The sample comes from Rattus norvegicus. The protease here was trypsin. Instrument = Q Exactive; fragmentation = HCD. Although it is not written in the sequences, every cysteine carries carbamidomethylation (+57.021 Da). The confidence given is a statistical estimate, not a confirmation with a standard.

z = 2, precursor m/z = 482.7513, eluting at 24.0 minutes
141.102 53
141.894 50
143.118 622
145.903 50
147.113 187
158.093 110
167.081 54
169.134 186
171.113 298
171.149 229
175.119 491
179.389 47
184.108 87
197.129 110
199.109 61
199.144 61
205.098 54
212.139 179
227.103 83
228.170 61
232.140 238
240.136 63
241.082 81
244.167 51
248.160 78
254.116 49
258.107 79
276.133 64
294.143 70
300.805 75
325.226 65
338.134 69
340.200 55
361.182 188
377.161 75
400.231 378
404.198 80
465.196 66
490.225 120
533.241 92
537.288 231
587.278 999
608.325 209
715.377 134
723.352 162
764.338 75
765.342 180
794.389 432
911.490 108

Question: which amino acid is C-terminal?
Arginine (R)

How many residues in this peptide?
10 amino acid residues.

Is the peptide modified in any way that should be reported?
None to report.

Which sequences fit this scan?
1. AVADAHGPAR (prob. 0.99)

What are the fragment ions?
175.119 y1+
400.231 y4+
537.288 y5+
608.325 y6+
723.352 y7+
794.389 y8+
171.113 b2+
158.093 y1-NH3+
143.118 a2+
258.107 int ADA
Another precursor seems to contribute: M[+15.9949]KQEPVKPEEGR, 3+, precursor 481.91. Ions: y2+ 232.140, y3+ 361.182, b3+ 404.198, y4+ 490.225, b4+ 533.241, y5+ 587.278, y6+ 715.377, y8+ 911.490